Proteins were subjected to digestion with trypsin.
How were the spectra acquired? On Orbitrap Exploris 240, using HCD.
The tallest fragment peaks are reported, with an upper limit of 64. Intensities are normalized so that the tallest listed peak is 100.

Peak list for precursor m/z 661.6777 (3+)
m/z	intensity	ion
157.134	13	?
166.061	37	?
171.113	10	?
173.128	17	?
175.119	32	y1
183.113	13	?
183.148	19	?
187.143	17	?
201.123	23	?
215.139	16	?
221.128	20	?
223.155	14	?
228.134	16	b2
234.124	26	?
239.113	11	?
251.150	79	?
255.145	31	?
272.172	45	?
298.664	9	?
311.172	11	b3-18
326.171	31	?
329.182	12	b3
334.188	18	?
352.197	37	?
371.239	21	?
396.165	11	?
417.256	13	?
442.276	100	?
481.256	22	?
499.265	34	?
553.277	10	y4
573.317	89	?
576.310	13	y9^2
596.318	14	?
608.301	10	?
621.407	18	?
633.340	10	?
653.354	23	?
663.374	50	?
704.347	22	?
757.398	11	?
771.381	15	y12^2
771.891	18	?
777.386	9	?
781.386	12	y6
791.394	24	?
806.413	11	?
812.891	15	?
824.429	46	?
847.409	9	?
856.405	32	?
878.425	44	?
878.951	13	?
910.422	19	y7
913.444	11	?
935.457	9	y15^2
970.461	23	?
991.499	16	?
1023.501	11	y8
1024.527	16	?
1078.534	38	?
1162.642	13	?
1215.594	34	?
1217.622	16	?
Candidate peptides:
* LNTLFQDKLEEVNTYR	90%
PTMs: none
Chemical formula: C88H139N23O29
Error: +0.2 ppm
Precursor neutral mass: 1982.011 Da
Order not shown by the fragments: F5-D7, E11-V12, N13-Y15